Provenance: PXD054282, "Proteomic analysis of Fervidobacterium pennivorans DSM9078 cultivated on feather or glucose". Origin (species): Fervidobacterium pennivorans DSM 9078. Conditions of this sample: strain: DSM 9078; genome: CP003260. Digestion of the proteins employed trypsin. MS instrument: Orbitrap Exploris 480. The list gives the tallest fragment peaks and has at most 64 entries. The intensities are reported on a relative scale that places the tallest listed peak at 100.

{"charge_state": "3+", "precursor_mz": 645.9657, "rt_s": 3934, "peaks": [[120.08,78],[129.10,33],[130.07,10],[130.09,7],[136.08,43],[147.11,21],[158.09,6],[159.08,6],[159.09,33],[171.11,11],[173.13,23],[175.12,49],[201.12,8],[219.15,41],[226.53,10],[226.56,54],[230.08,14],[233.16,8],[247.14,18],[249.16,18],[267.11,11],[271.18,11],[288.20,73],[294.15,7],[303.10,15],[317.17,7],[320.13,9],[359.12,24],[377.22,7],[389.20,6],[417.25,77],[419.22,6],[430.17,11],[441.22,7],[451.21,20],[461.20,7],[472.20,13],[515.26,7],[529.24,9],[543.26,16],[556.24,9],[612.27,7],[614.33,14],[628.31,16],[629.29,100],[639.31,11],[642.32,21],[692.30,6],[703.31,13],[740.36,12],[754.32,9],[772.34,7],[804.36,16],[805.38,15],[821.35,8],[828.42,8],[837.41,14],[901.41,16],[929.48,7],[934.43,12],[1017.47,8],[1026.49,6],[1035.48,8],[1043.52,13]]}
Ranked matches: {"IYEHVYETPTFDFM(+15.99)K": "99%"}
Chemical formula: C91H126N18O27S
Monoisotopic mass: 1934.8761 Da
Mass error: -0.4 ppm
Explained intensity: 37%
Backbone bonds with an ion: 11 of 14
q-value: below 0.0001
Source protein: ATP synthase gamma chain (atpG, H9UB86)
Location: 128-142
Residues whose order the peaks leave open: I1-H4
Assigned peaks:
- 120.08: imm(F)
- 129.10: y1-H2O
- 130.09: y1-NH3
- 136.08: imm(Y)
- 147.11: y1
- 249.16: a2
- 294.15: y2
- 377.22: y3-CH4SO
- 430.17: int(YEH)
- 441.22: y3
- 451.21: y7++
- 461.20: int(PTFD)
- 515.26: a4
- 529.24: int(YEHV)
- 543.26: b4
- 556.24: y4
- 614.33: a5
- 639.31: y5-CH4SO
- 642.32: b5
- 703.31: y5
- 740.36: y6-CH4SO
- 804.36: y6
- 805.38: b6
- 901.41: y7
- 934.43: b7
- 1017.47: b8-H2O
- 1035.48: b8